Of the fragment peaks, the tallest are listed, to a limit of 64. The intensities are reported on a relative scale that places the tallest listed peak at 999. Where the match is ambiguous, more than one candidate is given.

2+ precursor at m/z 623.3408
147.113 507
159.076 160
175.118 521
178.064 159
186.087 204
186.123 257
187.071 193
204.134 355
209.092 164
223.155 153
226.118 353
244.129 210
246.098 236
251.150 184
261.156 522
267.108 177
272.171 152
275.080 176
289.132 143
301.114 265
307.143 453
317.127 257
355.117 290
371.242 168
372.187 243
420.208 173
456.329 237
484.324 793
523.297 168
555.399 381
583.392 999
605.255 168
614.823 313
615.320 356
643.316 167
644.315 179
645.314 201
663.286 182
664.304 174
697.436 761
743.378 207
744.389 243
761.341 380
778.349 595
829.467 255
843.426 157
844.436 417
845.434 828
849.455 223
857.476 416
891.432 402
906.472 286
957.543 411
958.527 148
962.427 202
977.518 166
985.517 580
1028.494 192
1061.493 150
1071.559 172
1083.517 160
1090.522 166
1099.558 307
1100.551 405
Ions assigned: 147.113 is y1 +K; 261.156 is y2 +N; 663.286 is y5 +NC[Carbamidomethyl]Q; 371.242 is b3 +RTL; 484.324 is b4 +L; 583.392 is b5 +V; 697.436 is b6 +N; 857.476 is b7 +C[Carbamidomethyl]; 985.517 is b8 +Q; 1099.558 is b9 +N; 244.129 is y2-NH3; 372.187 is y3-NH3; 1071.559 is y9-H2O; 456.329 is a4; 555.399 is a5; 829.467 is a7; 614.823 is parent-NH3²⁺; 615.320 is parent-NH3²⁺ M+1
Match: RTLLVNC[Carbamidomethyl]QNK [99%]
Molecular formula: C51H92N18O16S; Calculated monoisotopic mass: 1244.6659 Da; Protein: TBC1 domain family member 15 (TBC1D15, Q8TC07); Location: 191-200; Species: Homo sapiens; Order not fixed by the main ion series: R1-L3

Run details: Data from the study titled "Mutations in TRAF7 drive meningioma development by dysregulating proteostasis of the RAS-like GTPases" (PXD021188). Sample: Homo sapiens. The sample: material: primary meningeal cells; extract: tryptic digest, total proteome. The proteins had been digested by trypsin. Acquisition instrument: Q Exactive HF.